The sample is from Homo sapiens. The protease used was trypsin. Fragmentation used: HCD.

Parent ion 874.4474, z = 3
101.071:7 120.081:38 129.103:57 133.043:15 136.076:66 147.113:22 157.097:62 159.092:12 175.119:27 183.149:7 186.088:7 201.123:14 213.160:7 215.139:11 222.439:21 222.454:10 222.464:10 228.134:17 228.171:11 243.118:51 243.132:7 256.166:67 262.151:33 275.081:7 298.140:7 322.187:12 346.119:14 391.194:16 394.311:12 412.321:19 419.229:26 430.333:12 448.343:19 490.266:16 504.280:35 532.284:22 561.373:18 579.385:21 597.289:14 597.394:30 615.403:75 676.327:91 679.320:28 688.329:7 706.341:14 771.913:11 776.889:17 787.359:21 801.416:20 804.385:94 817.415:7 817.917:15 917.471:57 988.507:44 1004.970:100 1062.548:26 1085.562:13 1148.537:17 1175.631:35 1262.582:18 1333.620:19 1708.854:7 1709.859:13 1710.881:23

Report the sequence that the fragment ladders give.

The precursor ion (m/z 874.4474, charge 3+) has a neutral mass of 2620.320 Da.

y ladder, read from the C-terminal end, beginning with water plus a proton (19.018):
y1 175.119: +156.101 = R
y2 262.151: +87.032 = S
y3 391.194: +129.043 = E
y4 504.280: +113.086 = L/I
y6 676.327: +172.047 = perhaps D + G (order unknown)
y7 804.385: +128.058 = Q
y8 917.471: +113.086 = L/I
y9 988.507: +71.036 = A
y10 1148.537: +160.030 = C(+57.02)
y11 1262.582: +114.045 = N
y12 1333.620: +71.038 = A
Delta mass, final y ion to intact peptide (MH+): 1287.71 = unidentified residues

Beginning at a proton (1.007), read the b ions from the N-terminus:
b(n) 157.097: +156.090 = perhaps R, or G + V (order unknown)
b(n) 256.166: +99.069 = V
b(n) 419.229: +163.063 = Y
b(n) 490.266: +71.037 = A
b(n) 706.341: +216.075 = perhaps D + T, or E + S (order unknown)
b(n) 1062.548: +356.207 = unidentified residues
b(n) 1175.631: +113.083 = L/I

From b 1175.631, y 1333.620 and the neutral mass: 113.08 = L/I

Together the steps give (156.090 Da)VYA(216.075 Da)(356.207 Da)LLANC[Carbamidomethyl]ALQ(172.047 Da)LESR, with each open stretch written as its mass. Mass does not tell L from I, so L stands for either.

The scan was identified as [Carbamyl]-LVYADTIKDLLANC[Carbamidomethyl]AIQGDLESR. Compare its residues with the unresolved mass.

[Carbamyl]-L accounts for the 156.090 gap (calc. 156.090).
DT accounts for the 216.075 gap (calc. 216.075).
IKD accounts for the 356.207 gap (calc. 356.206).
GD accounts for the 172.047 gap (calc. 172.048).
The peptide's calculated mass is 2620.317 Da.

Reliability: 0.99
Peak annotations: 101.071 immonium Q; 129.103 a(1); 133.043 immonium C(cam); 136.076 immonium Y; 157.097 b(1); 175.119 y(1); 186.088 internal AN; 215.139 internal TI; 228.171 a(2); 256.166 b(2); 262.151 y(2); 275.081 internal NC[Carbamidomethyl]; 346.119 internal ANC[Carbamidomethyl]; 391.194 y(3); 419.229 b(3); 490.266 b(4); 504.280 y(4); 676.327 y(6); 688.329 b(6)-H2O; 706.341 b(6); 787.359 y(7)-NH3; 801.416 b(7)-H2O; 804.385 y(7); 817.415 b(14)^2; 917.471 y(8); 988.507 y(9); 1062.548 b(9); 1148.537 y(10); 1175.631 b(10); 1262.582 y(11); 1333.620 y(12)